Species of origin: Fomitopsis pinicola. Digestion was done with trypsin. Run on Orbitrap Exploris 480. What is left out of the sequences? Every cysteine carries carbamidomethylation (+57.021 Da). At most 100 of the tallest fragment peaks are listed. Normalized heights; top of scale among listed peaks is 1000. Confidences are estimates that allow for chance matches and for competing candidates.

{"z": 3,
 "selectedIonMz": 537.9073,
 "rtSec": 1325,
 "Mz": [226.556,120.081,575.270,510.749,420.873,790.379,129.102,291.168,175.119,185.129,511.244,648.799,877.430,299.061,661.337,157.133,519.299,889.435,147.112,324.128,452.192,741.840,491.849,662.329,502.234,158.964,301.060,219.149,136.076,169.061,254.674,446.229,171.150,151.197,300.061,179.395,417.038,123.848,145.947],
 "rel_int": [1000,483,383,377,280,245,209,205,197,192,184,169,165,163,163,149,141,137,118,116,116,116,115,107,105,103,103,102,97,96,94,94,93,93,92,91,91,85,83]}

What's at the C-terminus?
R, that is, arginine.

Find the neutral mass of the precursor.
A neutral mass of 1610.700 Da follows from (m/z − 1.00728) × 3.

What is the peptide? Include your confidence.
EGEFEERECATVR
Match probability: 99%

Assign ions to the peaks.
175.12 [y1], 446.23 [y7++], 510.75 [y8++], 575.27 [y9++], 648.80 [y10++], 741.84 [y12++], 502.23 [y8-NH3++], 169.06 [b2-H2O], 120.08 [immonium F]

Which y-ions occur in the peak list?
y1, y7, y8, y9, y10 and y12.

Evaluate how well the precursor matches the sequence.
The error is +0.4 ppm relative to the theoretical m/z of 537.9071.

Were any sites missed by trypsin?
Yes; the enzyme missed 1, after R7.

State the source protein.
Transcription factor (DAEQUDRAFT_696411, A0A165MPC0, Daedalea quercina), residues 415 to 427; the same sequence is also encoded elsewhere (other genes: 1).